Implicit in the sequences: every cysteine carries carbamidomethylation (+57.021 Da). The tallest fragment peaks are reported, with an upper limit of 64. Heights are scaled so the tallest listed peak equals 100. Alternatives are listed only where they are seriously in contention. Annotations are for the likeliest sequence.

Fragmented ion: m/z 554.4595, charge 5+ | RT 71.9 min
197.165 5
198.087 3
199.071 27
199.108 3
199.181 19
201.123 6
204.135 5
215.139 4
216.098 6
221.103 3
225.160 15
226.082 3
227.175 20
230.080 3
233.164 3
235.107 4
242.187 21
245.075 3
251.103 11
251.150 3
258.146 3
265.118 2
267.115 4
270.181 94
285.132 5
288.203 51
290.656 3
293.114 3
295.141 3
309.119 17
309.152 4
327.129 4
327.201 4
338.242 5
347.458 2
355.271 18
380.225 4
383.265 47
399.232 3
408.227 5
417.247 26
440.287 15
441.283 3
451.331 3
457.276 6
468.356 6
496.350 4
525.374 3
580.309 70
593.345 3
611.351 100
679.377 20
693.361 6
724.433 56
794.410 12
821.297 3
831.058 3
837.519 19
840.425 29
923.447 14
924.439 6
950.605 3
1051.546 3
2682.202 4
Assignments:
y2 288.203
y3 417.247
y4 580.309
y4 2+ 290.656
y5 679.377
y6 794.410
y7 923.447
y8 1051.546
y3-H2O 399.232
b2-H2O 199.071
b3-H2O 327.129
Interpretation: ESQDYM(ox)HFLLHNEGKEDVYEIR
Chance of being right: 90%
Formula: C121H178N32O41S
Error: +2.3 ppm
Share of listed intensity explained: 27%
Cleavages seen: 7 of 21
Source protein: Fumarate reductase flavoprotein subunit (frdA, O06913)
Location: 473-494
Stretches of unproven order: E1-G14, I21-R22
Another precursor seems to contribute: GVLLIGPPGVGK [z=2] - y2 204.135, b3 270.181, b4 383.265, y5 457.276, b5 496.350, y7 611.351, y8 724.433, y9 837.519, y10 950.605

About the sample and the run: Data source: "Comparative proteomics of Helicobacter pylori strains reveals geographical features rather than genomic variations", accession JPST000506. Sample details: organism: Helicobacter pylori. The digest was prepared with trypsin.